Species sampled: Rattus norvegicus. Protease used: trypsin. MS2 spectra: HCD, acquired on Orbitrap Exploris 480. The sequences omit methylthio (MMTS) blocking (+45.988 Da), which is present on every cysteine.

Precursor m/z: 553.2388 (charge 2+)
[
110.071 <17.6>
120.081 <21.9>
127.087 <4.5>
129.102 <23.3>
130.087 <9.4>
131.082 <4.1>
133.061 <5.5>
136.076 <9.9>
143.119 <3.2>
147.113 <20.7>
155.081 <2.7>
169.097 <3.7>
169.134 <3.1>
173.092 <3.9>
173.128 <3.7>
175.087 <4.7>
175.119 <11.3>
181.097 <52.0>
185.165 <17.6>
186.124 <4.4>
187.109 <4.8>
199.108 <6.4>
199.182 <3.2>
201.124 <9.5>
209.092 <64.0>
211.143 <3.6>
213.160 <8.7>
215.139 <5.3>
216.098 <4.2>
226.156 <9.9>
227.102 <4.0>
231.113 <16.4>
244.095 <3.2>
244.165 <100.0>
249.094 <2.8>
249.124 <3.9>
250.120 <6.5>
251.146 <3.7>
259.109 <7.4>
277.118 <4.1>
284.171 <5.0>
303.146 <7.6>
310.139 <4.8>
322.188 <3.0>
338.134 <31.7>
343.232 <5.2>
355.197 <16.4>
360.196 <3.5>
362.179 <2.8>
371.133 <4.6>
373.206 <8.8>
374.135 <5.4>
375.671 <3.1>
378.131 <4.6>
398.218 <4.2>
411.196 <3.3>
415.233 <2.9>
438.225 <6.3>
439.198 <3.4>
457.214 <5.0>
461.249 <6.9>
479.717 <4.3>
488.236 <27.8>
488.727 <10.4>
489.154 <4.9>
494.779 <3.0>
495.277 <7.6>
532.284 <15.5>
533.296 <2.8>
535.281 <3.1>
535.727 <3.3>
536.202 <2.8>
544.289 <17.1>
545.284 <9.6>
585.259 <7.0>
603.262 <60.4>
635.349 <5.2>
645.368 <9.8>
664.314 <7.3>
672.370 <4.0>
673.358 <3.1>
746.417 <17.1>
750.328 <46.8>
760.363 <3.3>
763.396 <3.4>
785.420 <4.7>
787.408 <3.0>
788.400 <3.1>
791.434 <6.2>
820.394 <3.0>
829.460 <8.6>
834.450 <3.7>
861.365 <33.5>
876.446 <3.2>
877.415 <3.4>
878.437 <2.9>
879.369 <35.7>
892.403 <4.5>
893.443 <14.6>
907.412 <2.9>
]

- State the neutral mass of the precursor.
  First m/z − 1.00728, then × 2: 1104.463 Da.

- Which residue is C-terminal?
  K, that is, lysine.

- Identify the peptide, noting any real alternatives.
  #1 EPEFDDEPK (very strong, 99%)

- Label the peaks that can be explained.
  - 244.165: y2
- 209.092: b2-H2O
- 603.262: y5
- 750.328: y6
- 879.369: y7
- 861.365: y7-H2O
- 338.134: b3-H2O
- 488.236: y4
- 129.102: y1-H2O
- 120.081: imm F
- 147.113: y1
- 355.197: y3-H2O
- 226.156: y2-H2O
- 130.087: y1-NH3
- 373.206: y3
- 259.109: internal-EF-H2O
- 199.108: a2
- 378.131: internal-FDD
- 479.717: y8-H2O++
- 277.118: internal-EF
- 227.102: b2
- 249.124: internal-EF-CO
- 375.671: y6++

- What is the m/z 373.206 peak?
  Peak at m/z 373.206, assigned y3: the last 3 residues (EPK), charge 1+.